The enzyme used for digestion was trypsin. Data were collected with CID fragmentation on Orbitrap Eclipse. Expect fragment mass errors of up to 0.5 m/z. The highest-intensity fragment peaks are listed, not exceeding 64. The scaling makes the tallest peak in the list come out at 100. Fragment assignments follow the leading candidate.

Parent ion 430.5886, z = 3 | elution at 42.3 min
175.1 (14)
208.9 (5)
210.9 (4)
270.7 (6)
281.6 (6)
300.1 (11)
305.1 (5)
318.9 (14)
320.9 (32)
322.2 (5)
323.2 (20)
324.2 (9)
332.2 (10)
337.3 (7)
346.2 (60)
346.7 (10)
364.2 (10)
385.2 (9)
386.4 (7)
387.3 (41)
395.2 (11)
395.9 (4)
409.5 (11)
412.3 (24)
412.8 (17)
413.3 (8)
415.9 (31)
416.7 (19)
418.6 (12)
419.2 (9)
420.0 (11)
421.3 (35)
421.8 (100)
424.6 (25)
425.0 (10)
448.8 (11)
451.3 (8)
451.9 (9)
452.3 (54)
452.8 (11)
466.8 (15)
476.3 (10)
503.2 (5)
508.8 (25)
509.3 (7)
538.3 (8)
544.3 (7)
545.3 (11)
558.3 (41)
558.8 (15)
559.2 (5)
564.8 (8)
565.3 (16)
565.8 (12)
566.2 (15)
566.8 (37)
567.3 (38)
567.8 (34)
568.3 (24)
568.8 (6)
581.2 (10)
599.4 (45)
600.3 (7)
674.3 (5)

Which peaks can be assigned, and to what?
* 175.1 = y1
* 300.1 = y5²⁺
* 346.2 = b3²⁺
* 387.3 = y3
* 452.3 = b5²⁺
* 508.8 = b6²⁺
* 544.3 = b2-H2O
* 545.3 = b2-NH3
* 558.3 = b7²⁺
* 599.4 = y5
* 600.3 = y5 iso1
* 674.3 = b3-NH3

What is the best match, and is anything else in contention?
[TMTpro]-RTEPDLVR (confidence 99%)

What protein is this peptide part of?
Transferase (KY5_1644c, A0A291Q4Z4), residues 185 to 192.

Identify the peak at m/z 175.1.
The ion observed at m/z 175.1 is y1. It represents the last residue (R), charge 1+.